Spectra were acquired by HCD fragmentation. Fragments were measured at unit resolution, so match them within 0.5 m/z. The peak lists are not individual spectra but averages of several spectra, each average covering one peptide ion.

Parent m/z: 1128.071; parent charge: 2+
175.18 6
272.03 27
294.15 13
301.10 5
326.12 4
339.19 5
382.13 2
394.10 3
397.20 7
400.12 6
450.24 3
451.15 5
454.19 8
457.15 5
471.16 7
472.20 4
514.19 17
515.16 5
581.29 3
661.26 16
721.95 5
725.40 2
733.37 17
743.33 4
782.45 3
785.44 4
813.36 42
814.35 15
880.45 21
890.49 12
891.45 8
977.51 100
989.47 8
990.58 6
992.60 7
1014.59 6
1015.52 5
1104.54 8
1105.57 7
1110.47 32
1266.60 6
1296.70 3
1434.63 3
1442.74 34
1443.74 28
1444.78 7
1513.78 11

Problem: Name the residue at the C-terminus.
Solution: The residue is lysine (K).

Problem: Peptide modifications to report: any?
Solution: None to report.

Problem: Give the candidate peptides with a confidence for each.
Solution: AAEAVGDKAPQIDVTQFGYFK, probability 98%

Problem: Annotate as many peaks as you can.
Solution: 813.36 b9 | 1442.74 y12 | 1443.74 y12 M+1 | 272.03 b3 | 514.19 y4 | 661.26 y5 | 814.35 b9 M+1 | 294.15 y2 | 890.49 y7 | 1513.78 y13 | 989.47 y8 | 1104.54 y9 | 891.45 y7 M+1 | 471.16 a6 | 992.60 y18²⁺ | 1105.57 y9 M+1 | 1266.60 b13 | 990.58 y8 M+1 | 457.15 y3 | 721.95 y12²⁺ | 515.16 y4 M+1 | 785.44 a9 | 326.12 b4-NH3 | 725.40 b8-NH3

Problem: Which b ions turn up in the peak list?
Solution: b3, b9 and b13.

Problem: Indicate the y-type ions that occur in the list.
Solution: y2, y3, y4, y5, y7, y8, y9, y12, y13 and y18.